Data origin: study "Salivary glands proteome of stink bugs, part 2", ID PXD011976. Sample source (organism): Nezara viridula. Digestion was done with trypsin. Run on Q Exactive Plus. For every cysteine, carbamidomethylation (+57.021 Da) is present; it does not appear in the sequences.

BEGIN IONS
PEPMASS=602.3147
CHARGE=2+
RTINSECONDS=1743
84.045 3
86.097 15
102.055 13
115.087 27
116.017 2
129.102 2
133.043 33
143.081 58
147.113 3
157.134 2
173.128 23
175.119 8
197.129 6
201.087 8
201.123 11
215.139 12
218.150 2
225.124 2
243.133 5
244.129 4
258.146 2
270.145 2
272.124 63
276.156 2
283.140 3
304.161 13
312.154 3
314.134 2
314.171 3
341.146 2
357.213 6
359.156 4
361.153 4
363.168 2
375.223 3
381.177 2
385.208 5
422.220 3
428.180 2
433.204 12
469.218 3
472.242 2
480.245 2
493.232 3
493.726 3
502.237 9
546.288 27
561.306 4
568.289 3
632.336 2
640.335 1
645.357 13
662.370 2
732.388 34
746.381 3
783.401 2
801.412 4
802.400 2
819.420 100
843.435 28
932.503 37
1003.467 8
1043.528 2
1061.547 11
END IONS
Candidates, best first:
1. AAEISSVLEER, probability 99%
Mods: none; Molecular formula: C50H86N14O20; Precursor error: +0.5 ppm; Taxon: Nezara viridula; Residues whose order the peaks leave open: none
Fragment annotation: 175.12 is y1+ | 304.16 is y2+ | 433.20 is y3+ | 546.29 is y4+ | 645.36 is y5+ | 732.39 is y6+ | 819.42 is y7+ | 932.50 is y8+ | 1061.55 is y9+ | 143.08 is b2+ | 272.12 is b3+ | 385.21 is b4+ | 472.24 is b5+ | 801.41 is y7-H2O+ | 802.40 is y7-NH3+ | 1043.53 is y9-H2O+ | 640.34 is b7-H2O+ | 115.09 is a2+ | 244.13 is a3+ | 357.21 is a4+ | 201.09 is int AE | 215.14 is int EI-CO | 225.12 is int EI-H2O | 243.13 is int EI | 314.17 is int AEI | 84.05 is immonium E-H2O | 86.10 is immonium L/I | 102.06 is immonium E
Probable co-eluting peptide: SLCPNAWVEK, 2+, precursor 602.29. Ions: 147.11 is y1+ | 201.12 is b2+ | 276.16 is y2+ | 361.15 is b3+ | 375.22 is y3+ | 561.31 is y4+ | 632.34 is y5+ | 746.38 is y6+ | 843.44 is y7+ | 1003.47 is y8+